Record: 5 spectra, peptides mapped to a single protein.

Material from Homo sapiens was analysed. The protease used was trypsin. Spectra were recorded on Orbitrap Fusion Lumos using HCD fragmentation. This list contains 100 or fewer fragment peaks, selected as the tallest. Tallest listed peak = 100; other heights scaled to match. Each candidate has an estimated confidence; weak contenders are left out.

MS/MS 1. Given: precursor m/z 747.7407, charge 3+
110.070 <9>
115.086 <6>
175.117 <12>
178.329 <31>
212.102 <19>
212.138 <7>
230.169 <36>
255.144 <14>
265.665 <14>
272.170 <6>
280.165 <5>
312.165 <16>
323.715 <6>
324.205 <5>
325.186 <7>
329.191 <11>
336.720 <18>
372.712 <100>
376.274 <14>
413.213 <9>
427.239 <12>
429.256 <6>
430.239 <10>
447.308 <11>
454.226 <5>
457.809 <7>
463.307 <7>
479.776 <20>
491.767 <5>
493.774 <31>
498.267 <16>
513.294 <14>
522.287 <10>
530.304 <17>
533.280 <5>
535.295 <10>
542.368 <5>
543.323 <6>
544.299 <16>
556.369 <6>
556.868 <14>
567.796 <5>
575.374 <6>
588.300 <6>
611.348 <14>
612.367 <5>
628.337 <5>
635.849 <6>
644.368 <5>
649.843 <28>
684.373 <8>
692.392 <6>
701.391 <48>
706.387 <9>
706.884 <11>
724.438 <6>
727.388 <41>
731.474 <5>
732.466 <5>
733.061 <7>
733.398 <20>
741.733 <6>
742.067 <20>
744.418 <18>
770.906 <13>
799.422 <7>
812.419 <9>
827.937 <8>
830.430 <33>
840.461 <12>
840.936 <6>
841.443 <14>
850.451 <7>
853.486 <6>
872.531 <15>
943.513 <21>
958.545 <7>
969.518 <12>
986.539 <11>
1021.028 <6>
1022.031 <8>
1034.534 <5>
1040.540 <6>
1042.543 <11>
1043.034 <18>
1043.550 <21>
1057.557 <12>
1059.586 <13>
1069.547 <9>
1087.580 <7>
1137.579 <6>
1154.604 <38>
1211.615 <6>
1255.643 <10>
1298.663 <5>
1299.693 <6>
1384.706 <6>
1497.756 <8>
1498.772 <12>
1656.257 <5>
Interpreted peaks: 175.117 y1, 272.170 y2, 329.191 y3, 430.239 y4, 543.323 y5, 644.368 y6, 701.391 y7, 830.430 y8, 943.513 y9, 1057.557 y10, 1154.604 y11, 1255.643 y12, 628.337 y12(2+), 1384.706 y13, 265.665 b3(2+), 744.418 b5, 372.712 b5(2+), 429.256 b6(2+), 986.539 b7, 493.774 b7(2+), 1087.580 b8, 544.299 b8(2+), 649.843 b10(2+), 706.387 b11(2+), 770.906 b12(2+), 799.422 b13(2+), 255.144 y2-NH3, 312.165 y3-NH3, 413.213 y4-NH3, 684.373 y7-NH3, 812.419 y8-H2O, 1040.540 y10-NH3, 1137.579 y11-NH3, 513.294 b3-NH3, 612.367 b4-NH3, 727.388 b5-NH3, 840.461 b6-NH3, 969.518 b7-NH3, 535.295 b8-H2O(2+), 840.936 b14-H2O(2+), 958.545 a7, 741.733 precursor-H2O(3+), 742.067 precursor-NH3(3+), 212.102 internal PN, 325.186 internal PNL, 454.226 internal PNLE, 230.169 tag ion, 706.884 b11(2+) M+1
Call: [TMT6plex]-GSRVDIETPNLEGTLTGPR (99%)

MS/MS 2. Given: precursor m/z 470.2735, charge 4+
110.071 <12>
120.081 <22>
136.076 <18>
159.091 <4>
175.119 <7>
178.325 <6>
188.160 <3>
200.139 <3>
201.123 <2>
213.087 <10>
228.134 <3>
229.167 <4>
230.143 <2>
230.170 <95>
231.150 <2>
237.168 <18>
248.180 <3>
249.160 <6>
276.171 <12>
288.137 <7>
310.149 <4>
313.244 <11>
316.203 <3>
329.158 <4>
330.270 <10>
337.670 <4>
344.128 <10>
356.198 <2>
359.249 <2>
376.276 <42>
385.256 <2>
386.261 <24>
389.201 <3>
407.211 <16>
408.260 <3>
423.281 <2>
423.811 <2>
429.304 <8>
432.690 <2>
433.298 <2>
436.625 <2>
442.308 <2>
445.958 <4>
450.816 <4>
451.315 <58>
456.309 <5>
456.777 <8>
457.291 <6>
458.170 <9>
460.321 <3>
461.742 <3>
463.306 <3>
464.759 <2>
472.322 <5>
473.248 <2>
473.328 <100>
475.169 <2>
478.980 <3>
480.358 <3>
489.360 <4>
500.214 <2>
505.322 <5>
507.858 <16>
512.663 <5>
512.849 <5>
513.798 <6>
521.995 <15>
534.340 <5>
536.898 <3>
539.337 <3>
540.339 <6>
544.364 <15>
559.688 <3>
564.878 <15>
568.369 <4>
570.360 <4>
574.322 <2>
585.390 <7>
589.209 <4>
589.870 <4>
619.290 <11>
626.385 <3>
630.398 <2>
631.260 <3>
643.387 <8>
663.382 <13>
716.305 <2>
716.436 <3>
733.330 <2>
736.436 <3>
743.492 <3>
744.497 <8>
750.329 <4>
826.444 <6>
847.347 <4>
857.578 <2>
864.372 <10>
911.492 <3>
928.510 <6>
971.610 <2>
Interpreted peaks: 376.276 y1, 473.328 y2, 237.168 y2(2+), 544.364 y3, 451.315 y4(2+), 507.858 y5(2+), 564.878 y6(2+), 750.329 b4, 864.372 b5, 359.249 y1-NH3, 847.347 b5-NH3, 585.390 internal NIK[TMT6plex], 230.170 tag ion
Call: [TMT6plex]-M[Oxidation]PEM[Oxidation]NIK[TMT6plex]APK[TMT6plex] (85%); alternatively [TMT6plex]-M[Oxidation]P[Oxidation]EMNIK[TMT6plex]APK[TMT6plex] (10%)
Positional isomers that this scan does not fully resolve.

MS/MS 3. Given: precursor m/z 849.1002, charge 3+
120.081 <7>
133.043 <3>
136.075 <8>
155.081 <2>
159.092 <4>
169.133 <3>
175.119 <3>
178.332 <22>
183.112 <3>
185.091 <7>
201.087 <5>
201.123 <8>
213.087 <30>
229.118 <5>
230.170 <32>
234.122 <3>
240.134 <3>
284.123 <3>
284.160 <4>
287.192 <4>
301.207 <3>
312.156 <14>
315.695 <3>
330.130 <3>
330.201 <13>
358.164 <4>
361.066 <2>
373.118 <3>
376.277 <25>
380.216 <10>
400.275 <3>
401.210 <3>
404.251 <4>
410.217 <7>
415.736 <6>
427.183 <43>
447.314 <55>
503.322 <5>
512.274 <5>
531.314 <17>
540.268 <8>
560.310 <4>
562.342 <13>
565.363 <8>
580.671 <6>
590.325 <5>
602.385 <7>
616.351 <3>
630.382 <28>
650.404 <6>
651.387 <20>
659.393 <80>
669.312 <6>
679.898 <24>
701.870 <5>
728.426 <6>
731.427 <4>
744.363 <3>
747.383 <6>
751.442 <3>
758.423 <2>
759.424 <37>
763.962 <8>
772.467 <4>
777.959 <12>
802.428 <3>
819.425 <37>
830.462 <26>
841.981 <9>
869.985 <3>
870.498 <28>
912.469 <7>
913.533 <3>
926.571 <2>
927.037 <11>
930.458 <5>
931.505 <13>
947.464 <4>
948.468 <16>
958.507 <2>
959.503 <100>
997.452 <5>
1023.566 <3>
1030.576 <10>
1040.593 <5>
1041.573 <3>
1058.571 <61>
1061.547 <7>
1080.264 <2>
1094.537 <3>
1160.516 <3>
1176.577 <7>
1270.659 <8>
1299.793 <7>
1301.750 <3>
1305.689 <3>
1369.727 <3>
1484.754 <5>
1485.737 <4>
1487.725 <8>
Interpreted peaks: 376.277 y1, 447.314 y2, 562.342 y3, 659.393 y4, 330.201 y4(2+), 819.425 y5, 410.217 y5(2+), 948.468 y6, 1061.547 y7, 1176.577 y8, 1487.725 y11, 744.363 y11(2+), 287.192 b1, 531.314 b3, 630.382 b4, 759.424 b5, 830.462 b6, 959.503 b7, 1058.571 b8, 1270.659 b10, 1369.727 b11, 1484.754 b12, 401.210 y5-H2O(2+), 930.458 y6-H2O, 503.322 a3, 602.385 a4, 731.427 a5, 931.505 a7, 1030.576 a8, 185.091 internal PD-CO, 201.087 internal EA, 201.123 internal VE-CO, 213.087 internal PD, 229.118 internal VE, 284.123 internal PDA, 312.156 internal VPD, 330.130 internal EAE, 358.164 internal DLE, 373.118 internal C[Carbamidomethyl]PD, 427.183 internal PDVD, 540.268 internal PDVDL, 669.312 internal PDVDLE, 120.081 immonium F, 133.043 immonium C(cam), 230.170 tag ion
Call: [TMT6plex]-GPFVEAEVPDVDLEC[Carbamidomethyl]PDAK[TMT6plex] (99%)

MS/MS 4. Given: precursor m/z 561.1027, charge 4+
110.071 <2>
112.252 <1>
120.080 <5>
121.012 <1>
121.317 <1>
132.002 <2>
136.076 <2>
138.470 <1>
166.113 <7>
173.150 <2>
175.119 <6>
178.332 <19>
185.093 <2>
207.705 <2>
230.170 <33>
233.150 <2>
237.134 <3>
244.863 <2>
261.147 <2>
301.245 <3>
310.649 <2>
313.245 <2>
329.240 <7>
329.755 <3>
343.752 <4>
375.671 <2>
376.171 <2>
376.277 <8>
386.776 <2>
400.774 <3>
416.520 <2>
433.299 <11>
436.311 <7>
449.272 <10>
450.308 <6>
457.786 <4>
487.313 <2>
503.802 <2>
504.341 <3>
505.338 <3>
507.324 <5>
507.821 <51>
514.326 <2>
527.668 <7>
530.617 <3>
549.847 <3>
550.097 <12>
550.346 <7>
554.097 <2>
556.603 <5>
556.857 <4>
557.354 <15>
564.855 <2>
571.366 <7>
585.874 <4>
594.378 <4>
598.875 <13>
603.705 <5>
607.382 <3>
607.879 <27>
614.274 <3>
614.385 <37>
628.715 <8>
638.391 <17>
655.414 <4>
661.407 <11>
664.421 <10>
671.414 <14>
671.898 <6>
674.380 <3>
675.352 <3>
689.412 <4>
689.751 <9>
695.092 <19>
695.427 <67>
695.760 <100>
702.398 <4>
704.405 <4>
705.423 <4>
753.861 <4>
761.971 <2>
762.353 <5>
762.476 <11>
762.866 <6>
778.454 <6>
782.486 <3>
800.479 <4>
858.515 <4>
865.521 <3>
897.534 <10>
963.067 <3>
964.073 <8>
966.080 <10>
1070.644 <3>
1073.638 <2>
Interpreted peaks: 376.277 y1, 433.299 y2, 661.407 y4, 457.786 y6(2+), 514.326 y7(2+), 564.855 y8(2+), 614.385 y9(2+), 671.898 y10(2+), 778.454 y13(2+), 638.391 y14(3+), 329.240 b1, 343.752 b2(2+), 400.774 b4(2+), 450.308 b5(2+), 507.821 b6(2+), 557.354 b7(2+), 607.879 b8(2+), 664.421 b9(2+), 527.668 b11(3+), 603.705 b13(3+), 800.479 y5-NH3, 897.534 y6-NH3, 449.272 y6-NH3(2+), 598.875 b8-H2O(2+), 655.414 b9-H2O(2+), 782.486 b11-NH3(2+), 301.245 a1, 556.603 precursor-H2O(4+), 230.170 tag ion, 556.857 precursor-H2O(4+) M+1
Call: [TMT6plex]-VK[TMT6plex]GGVDVTLPRVEGK[TMT6plex] (99%)

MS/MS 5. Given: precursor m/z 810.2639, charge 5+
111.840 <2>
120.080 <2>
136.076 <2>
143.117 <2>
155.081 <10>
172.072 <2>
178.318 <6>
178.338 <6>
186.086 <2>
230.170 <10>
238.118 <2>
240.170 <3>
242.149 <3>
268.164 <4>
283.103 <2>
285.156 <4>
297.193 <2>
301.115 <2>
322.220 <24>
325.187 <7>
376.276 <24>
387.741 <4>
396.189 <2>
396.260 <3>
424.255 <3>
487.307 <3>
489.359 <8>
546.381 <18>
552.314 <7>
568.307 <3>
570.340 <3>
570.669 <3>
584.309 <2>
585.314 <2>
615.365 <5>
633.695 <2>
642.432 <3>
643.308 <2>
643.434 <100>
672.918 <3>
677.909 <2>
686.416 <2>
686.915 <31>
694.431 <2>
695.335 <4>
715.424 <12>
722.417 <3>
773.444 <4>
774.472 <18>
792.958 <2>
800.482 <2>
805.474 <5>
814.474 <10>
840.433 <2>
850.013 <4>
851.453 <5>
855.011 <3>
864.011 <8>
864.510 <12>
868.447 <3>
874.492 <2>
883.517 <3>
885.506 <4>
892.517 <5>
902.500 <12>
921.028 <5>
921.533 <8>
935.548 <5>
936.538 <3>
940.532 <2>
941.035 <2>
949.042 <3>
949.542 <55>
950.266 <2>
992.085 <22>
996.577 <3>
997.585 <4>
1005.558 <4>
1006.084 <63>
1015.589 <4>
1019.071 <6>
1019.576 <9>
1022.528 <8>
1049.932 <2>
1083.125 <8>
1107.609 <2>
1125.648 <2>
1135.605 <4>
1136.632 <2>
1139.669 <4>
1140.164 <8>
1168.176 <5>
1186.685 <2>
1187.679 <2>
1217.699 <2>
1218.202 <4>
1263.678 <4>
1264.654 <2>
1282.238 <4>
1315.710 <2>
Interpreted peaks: 376.276 y1, 489.359 y2, 546.381 y3, 643.434 y4, 322.220 y4(2+), 774.472 y5, 387.741 y5(2+), 1186.685 y9, 1315.710 y10, 1019.071 y18(2+), 1187.679 y33(3+), 487.307 b3, 615.365 b5, 773.444 b7, 686.915 b10(2+), 715.424 b11(2+), 814.474 b13(2+), 864.011 b14(2+), 892.517 b15(2+), 921.028 b16(2+), 949.542 b17(2+), 1006.084 b18(2+), 1083.125 b20(2+), 1139.669 b21(2+), 1168.176 b22(2+), 1217.699 b23(2+), 677.909 b10-H2O(2+), 805.474 b13-H2O(2+), 855.011 b14-H2O(2+), 883.517 b15-H2O(2+), 940.532 b17-H2O(2+), 941.035 b17-NH3(2+), 155.081 internal GP, 172.072 internal GN, 186.086 internal QG, 242.149 internal LQ, 268.164 internal GLP, 283.103 internal EGN-H2O, 285.156 internal GVQ, 301.115 internal EGN, 325.187 internal GGLP, 424.255 internal PGIGV, 552.314 internal PGIGVQ, 230.170 tag ion, 864.510 b14(2+) M+1, 921.533 b16(2+) M+1, 1019.576 y18(2+) M+1, 1140.164 b21(2+) M+1, 1218.202 b23(2+) M+1
Call: [TMT6plex]-GSLGATGEIK[TMT6plex]GPTVGGGLPGIGVQGLEGNLQMPGIK[TMT6plex] (99%)

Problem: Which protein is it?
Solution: Neuroblast differentiation-associated protein AHNAK (AHNAK, Q09666).